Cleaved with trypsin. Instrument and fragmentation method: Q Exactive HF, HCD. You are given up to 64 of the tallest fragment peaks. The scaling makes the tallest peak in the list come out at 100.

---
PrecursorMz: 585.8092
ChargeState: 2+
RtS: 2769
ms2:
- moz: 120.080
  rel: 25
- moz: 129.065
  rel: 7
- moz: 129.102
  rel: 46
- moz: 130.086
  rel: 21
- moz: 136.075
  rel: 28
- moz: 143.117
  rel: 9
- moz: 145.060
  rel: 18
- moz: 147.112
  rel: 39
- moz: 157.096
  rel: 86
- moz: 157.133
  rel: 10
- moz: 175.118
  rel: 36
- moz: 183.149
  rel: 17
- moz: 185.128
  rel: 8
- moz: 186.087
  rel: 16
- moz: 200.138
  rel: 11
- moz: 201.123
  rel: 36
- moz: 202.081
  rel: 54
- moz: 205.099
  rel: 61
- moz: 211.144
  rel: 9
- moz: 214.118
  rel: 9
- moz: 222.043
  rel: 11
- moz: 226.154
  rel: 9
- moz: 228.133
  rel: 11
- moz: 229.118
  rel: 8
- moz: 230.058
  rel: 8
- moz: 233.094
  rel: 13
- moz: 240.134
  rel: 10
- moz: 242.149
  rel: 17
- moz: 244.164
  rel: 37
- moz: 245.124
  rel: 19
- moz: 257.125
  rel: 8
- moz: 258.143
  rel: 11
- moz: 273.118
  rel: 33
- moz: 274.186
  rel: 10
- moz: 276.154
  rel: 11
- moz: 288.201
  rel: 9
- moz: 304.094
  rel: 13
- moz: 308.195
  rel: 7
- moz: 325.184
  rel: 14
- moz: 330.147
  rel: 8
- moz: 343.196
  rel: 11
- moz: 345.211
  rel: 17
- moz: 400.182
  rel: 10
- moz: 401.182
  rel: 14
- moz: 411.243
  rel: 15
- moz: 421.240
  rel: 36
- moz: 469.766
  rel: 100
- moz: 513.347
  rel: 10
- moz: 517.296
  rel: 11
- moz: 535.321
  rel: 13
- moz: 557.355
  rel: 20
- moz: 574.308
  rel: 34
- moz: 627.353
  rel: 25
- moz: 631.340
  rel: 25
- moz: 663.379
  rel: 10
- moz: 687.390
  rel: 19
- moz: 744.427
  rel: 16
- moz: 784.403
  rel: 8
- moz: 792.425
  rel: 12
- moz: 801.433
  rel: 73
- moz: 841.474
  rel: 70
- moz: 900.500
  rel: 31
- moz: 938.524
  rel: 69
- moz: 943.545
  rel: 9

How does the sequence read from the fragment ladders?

The precursor is at m/z 585.8092, its charge is 2+, and its neutral mass is 1169.604 Da.

y ions, from the C-terminus, starting at water plus a proton (19.018):
y1 147.112: +128.094 = K
y2 276.154: +129.042 = E
y4 517.296: +241.142 = a gap that may be L/I + Q (this step gives no order)
y5 631.340: +114.044 = N
y6 744.427: +113.087 = L/I
y7 841.474: +97.047 = P
y8 938.524: +97.050 = P
From the last y ion up to MH+: 232.09 = a gap that may be M + T (this step gives no order)

b series from the N-terminal end, starting value H+ (1.007):
b2 233.094: +232.087 = a gap that may be M + T (this step gives no order)
b3 330.147: +97.053 = P

These steps get as far as {232.087}PPLN{241.142}EK, leaving the gaps open. Each L may be isoleucine.

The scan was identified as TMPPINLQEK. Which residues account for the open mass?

TM accounts for the 232.087 gap (calc. 232.088).
LQ accounts for the 241.142 gap (calc. 241.143).
Its calculated mass is 1169.611 Da, and the precursor gives 1169.604.

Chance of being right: 99%
Fragment annotation: 469.77 y8(2+) | 841.47 y7 | 938.52 y8 | 205.10 a2 | 129.10 y1-18 | 147.11 y1 | 421.24 y7(2+) | 631.34 y5 | 130.09 y1-17 | 744.43 y6 | 325.18 internal-PIN | 233.09 b2 | 535.32 internal-PPINL | 258.14 y2-18 | 517.30 y4 | 276.15 y2 | 663.38 internal-PPINLQ | 330.15 b3 | 308.20 internal-PPI